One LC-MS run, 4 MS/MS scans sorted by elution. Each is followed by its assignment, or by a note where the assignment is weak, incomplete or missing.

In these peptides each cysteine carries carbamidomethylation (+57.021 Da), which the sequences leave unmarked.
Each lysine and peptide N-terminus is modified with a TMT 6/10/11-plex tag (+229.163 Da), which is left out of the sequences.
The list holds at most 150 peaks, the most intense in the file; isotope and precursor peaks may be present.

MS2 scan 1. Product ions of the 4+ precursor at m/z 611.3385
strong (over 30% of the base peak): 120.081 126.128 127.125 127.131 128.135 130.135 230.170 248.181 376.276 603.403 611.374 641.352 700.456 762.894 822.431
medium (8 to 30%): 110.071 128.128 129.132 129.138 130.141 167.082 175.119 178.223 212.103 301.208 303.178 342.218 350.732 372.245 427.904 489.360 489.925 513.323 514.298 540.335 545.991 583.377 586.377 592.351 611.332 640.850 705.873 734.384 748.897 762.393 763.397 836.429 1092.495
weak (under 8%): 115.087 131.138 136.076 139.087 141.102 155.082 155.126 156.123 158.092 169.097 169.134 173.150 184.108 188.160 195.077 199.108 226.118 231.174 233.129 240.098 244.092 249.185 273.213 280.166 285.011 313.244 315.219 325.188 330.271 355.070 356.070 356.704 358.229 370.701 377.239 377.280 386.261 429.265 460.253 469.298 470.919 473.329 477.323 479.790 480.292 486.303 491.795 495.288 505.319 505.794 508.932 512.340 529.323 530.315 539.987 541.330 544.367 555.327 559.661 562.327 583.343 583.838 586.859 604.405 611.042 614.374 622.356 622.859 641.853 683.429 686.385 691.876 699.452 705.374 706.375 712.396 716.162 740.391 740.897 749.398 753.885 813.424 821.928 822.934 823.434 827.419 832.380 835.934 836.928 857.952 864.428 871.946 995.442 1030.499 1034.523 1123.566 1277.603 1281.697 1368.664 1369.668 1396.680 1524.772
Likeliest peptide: LDDM[+15.9949]S[+79.9663]SIVQKAPNLK 50%; alternatively LDDM[+15.9949]SS[+79.9663]IVQKAPNLK 40%
The fragments leave the site open.
Protein: Nuclear RNA export factor 1 (Nxf1, Q99JX7)
Protein positions: 279-293
Organism: Mus musculus
Peak assignments, assuming the first:
- 126.128: tag reporter
- 127.125: tag reporter
- 127.131: tag reporter
- 128.128: tag reporter
- 128.135: tag reporter
- 129.132: tag reporter
- 129.138: tag reporter
- 130.135: tag reporter
- 130.141: tag reporter
- 131.138: tag reporter
- 230.170: whole tag
- 231.174: whole tag iso1
- 325.188: internal PNL
- 342.218: y4-NH3^2+
- 350.732: y4^2+
- 376.276: y1
- 377.280: y1 iso1
- 489.360: y2
- 586.377: y3-NH3
- 603.403: y3
- 604.405: y3 iso1
- 683.429: y4-NH3
- 700.456: y4
- 827.419: b10-H2O^2+
- 836.429: b10^2+
- 836.928: b10^2+ iso1
- 871.946: b11^2+

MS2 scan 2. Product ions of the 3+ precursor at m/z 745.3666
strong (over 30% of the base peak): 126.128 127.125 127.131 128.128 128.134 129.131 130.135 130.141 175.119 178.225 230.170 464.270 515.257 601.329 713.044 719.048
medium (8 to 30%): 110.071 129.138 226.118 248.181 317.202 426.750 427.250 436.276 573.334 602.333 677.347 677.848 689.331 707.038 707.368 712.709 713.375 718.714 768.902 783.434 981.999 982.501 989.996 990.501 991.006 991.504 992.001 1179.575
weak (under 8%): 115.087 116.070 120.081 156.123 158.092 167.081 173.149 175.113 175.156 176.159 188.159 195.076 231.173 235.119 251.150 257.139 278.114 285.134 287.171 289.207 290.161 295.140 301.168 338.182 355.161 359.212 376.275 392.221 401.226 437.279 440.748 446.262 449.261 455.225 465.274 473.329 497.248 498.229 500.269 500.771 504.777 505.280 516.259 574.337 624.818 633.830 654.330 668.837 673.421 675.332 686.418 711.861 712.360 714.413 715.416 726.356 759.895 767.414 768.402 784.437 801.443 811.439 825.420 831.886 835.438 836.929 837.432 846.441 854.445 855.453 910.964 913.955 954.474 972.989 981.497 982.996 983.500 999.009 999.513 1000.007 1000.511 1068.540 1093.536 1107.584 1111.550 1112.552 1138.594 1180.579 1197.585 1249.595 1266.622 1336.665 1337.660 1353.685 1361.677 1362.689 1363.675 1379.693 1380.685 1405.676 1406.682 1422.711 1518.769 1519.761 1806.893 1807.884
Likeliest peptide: SFHLS[+79.9663]PQEQSIRPQDR 99%
Modified residues: phosphorylation on S5
Chemical formula: C90[13C]4H150N28[15N]O32P
Monoisotopic mass: 2233.0844 Da
Bonds covered: 8 of 15
Protein: Kinetochore-associated protein DSN1 homolog (Dsn1, Q9CYC5)
Protein positions: 75-90
Organism: Mus musculus
Peak assignments:
- 110.071: imm H
- 120.081: imm F
- 126.128: tag reporter
- 127.125: tag reporter
- 127.131: tag reporter
- 128.128: tag reporter
- 128.134: tag reporter
- 129.131: tag reporter
- 129.138: tag reporter
- 130.135: tag reporter
- 130.141: tag reporter
- 158.092: y1-NH3
- 175.119: y1
- 226.118: internal PQ
- 230.170: whole tag
- 231.173: whole tag iso1
- 251.150: internal HL
- 257.139: internal FH-CO
- 285.134: internal FH
- 289.207: a1
- 301.168: b3^2+
- 317.202: b1
- 355.161: internal PQE
- 392.221: b5-H3PO4^2+
- 436.276: a2
- 437.279: a2 iso1
- 440.748: b6-H3PO4^2+
- 446.262: b2-H2O
- 464.270: b2
- 465.274: b2 iso1
- 497.248: y4-H2O
- 498.229: y4-NH3
- 500.269: y8^2+
- 500.771: y8^2+ iso1
- 504.777: b7-H3PO4^2+
- 505.280: b7-H3PO4^2+ iso1
- 515.257: y4
- 516.259: y4 iso1
- 573.334: a3
- 574.337: a3 iso1
- 601.329: b3
- 602.333: b3 iso1
- 654.330: y5-NH3
- 668.837: y11-NH3^2+
- 677.347: y11^2+
- 677.848: y11^2+ iso1
- 686.418: a4
- 711.861: y12-H3PO4^2+
- 712.360: y12-H3PO4^2+ iso1
- 712.709: precursor-H3PO4^3+
- 714.413: b4
- 715.416: b4 iso1
- 767.414: y6-NH3
- 768.402: y13-H3PO4^2+
- 768.902: y13-H3PO4^2+ iso1
- 783.434: b5-H3PO4
- 784.437: b5-H3PO4 iso1
- 811.439: b12-H3PO4^2+
- 836.929: y14-H3PO4^2+
- 837.432: y14-H3PO4^2+ iso1
- 854.445: y7-NH3
- 855.453: y7-NH3 iso1
- 981.497: b15-H3PO4^2+
- 981.999: b15-H3PO4^2+ iso1
- 982.501: b15-H3PO4^2+ iso2
- 982.996: b15-H3PO4^2+ iso3
- 1111.550: y9-NH3
- 1112.552: y9-NH3 iso1
- 1336.665: y11-NH3
- 1337.660: y11-NH3 iso1
- 1353.685: y11
- 1422.711: y12-H3PO4

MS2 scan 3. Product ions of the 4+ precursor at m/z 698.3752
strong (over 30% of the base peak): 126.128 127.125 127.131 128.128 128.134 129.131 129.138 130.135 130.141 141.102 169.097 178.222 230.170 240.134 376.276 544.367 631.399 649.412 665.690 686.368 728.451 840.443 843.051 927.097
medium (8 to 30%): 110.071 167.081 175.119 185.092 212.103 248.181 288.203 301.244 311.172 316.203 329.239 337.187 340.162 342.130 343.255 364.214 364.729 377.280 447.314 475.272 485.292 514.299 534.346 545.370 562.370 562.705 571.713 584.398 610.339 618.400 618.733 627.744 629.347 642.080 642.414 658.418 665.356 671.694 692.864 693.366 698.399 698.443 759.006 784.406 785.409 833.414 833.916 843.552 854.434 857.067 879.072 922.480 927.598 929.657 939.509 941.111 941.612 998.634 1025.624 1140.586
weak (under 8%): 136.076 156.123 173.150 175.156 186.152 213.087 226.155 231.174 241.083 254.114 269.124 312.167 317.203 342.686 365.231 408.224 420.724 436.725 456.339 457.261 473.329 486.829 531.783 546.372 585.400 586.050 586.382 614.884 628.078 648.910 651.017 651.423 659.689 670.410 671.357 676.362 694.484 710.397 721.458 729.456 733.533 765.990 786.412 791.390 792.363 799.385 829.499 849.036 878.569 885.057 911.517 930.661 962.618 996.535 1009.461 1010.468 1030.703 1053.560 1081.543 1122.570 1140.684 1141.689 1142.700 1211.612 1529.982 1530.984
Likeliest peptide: TGSPGGPGVGGSPGGGAAGASPSLPPSAK 90%
Modified residues: only the fixed ones
Chemical formula: C114[13C]8H198N32[15N]2O40
Monoisotopic mass: 2789.4714 Da
Bonds covered: 14 of 28
Protein: Cytoplasmic dynein 1 light intermediate chain 1 (Dync1li1, Q8R1Q8)
Protein positions: 456-484
Organism: Mus musculus
Peak assignments:
- 126.128: tag reporter
- 127.125: tag reporter
- 127.131: tag reporter
- 128.128: tag reporter
- 128.134: tag reporter
- 129.131: tag reporter
- 129.138: tag reporter
- 130.135: tag reporter
- 130.141: tag reporter
- 212.103: internal PGG
- 230.170: whole tag
- 231.174: whole tag iso1
- 269.124: internal GGPG
- 311.172: internal GPGV
- 316.203: y4^2+
- 340.162: internal PGGGA
- 364.729: y5^2+
- 365.231: y5^2+ iso1
- 376.276: y1
- 377.280: y1 iso1
- 447.314: y2
- 457.261: b3-H2O
- 475.272: b3
- 534.346: y3
- 629.347: b5
- 631.399: y4
- 686.368: b6
- 728.451: y5
- 729.456: y5 iso1
- 840.443: b8
- 911.517: a9
- 939.509: b9
- 996.535: b10
- 1025.624: y8
- 1053.560: b11
- 1122.570: b12-H2O
- 1140.586: b12

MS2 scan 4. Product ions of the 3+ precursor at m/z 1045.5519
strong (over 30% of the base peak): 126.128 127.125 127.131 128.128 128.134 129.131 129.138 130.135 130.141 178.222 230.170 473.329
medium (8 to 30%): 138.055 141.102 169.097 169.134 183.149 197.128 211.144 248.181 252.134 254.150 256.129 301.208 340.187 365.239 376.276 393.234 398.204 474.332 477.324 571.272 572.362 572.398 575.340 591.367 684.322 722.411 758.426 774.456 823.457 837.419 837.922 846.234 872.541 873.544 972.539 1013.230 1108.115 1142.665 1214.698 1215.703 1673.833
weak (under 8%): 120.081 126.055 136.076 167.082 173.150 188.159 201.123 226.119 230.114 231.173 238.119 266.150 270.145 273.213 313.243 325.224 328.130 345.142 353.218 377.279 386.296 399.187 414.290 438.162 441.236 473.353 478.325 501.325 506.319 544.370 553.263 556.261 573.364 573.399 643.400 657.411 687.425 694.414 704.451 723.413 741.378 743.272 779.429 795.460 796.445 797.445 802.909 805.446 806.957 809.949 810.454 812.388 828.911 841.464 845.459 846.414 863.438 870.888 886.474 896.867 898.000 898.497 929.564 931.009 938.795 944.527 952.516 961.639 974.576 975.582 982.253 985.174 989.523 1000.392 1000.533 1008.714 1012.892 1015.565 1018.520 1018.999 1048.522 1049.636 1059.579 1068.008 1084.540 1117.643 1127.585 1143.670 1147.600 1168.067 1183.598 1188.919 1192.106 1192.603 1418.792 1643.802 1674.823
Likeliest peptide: YLS[+79.9663]FTPPEKDGFPSGTPALNTK 50%; alternatively YLSFT[+79.9663]PPEKDGFPSGTPALNTK 50%
The fragments leave the site open.
Protein: Serine/threonine-protein kinase PAK 2 (Pak2, Q8CIN4)
Protein positions: 139-160
Organism: Mus musculus
Peak assignments, assuming the first:
- 120.081: imm F
- 126.128: tag reporter
- 127.125: tag reporter
- 127.131: tag reporter
- 128.128: tag reporter
- 128.134: tag reporter
- 129.131: tag reporter
- 129.138: tag reporter
- 130.135: tag reporter
- 130.141: tag reporter
- 136.076: imm Y
- 230.170: whole tag
- 231.173: whole tag iso1
- 365.239: a1
- 376.276: y1
- 377.279: y1 iso1
- 393.234: b1
- 477.324: y2
- 478.325: y2 iso1
- 506.319: b2
- 575.340: b3-H3PO4
- 591.367: y3
- 687.425: y4-NH3
- 704.451: y4
- 722.411: b4-H3PO4
- 723.413: b4-H3PO4 iso1
- 809.949: b10-H3PO4^2+
- 810.454: b10-H3PO4^2+ iso1
- 823.457: b5-H3PO4
- 872.541: y6
- 873.544: y6 iso1
- 1012.892: precursor-H3PO4^3+
- 1013.230: precursor-H3PO4^3+ iso1
- 1117.643: y9
- 1214.698: y10
- 1215.703: y10 iso1
- 1418.792: y12

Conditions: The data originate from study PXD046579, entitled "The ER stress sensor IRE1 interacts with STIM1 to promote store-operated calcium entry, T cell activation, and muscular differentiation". Sample species: Mus musculus. Sample details: strain: mouse embryonic fibroblasts; material: cells; medium: 25 mM glucose medium; extract: Fe-NTA phosphopeptide enrichment; mixed genotypes: IRE1 knockout and IRE1 knockout with IRE1-HA re-expression. Digestion enzyme: trypsin. The mass spectrometer used was Orbitrap Fusion Lumos, with HCD as the fragmentation method.